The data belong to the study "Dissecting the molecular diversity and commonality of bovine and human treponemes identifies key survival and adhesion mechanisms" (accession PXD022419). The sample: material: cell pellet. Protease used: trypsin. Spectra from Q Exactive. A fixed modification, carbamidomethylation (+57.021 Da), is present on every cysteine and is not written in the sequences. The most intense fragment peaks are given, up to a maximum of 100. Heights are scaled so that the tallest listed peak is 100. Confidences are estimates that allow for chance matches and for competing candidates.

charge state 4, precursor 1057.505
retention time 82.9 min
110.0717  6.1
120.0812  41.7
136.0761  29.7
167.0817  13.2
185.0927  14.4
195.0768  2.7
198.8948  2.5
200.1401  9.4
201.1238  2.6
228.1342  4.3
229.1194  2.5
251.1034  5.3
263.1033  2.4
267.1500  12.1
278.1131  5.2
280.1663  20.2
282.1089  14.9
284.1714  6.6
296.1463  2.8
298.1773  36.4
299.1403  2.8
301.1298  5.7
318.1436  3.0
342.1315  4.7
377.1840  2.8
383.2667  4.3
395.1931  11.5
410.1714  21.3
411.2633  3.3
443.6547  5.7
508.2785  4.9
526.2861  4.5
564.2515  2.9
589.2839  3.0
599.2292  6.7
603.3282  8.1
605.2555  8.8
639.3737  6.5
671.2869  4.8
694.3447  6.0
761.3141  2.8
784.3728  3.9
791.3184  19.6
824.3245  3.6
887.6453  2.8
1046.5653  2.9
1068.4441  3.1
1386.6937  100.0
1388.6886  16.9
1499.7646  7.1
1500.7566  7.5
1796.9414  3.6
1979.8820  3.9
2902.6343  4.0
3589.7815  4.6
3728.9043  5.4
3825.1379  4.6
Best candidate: FFDYYTANPGSTFDADYNLLDPSIIPEN(+0.98)TEVLGVYHK
Estimated probability: 35%
Competing matches: none in contention
Precursor neutral mass: 4225.991 Da
Peak annotations:
- Imm-H, 110.0717
- Imm-F, 120.0812
- Imm-Y, 136.0761
- int PS-H2O, 167.0817
- int PS, 185.0927
- int NL-CO, 200.1401
- int SI, 201.1238
- int NL, 228.1342
- int LD, 229.1194
- int FD, 263.1033
- a2, 267.1500
- int YN, 278.1131
- int PSI-H2O, 280.1663
- y2, 284.1714
- int PSI, 298.1773
- int YH, 301.1298
- int PEN(+0.98), 342.1315
- b3, 410.1714
- int PSII, 411.2633
- y5, 603.3282
- int PGSTFD, 605.2555
- int PEN(+0.98)TEV, 671.2869
- y12, 1386.6937
- y13, 1499.7646
- y13 iso1, 1500.7566
- y16, 1796.9414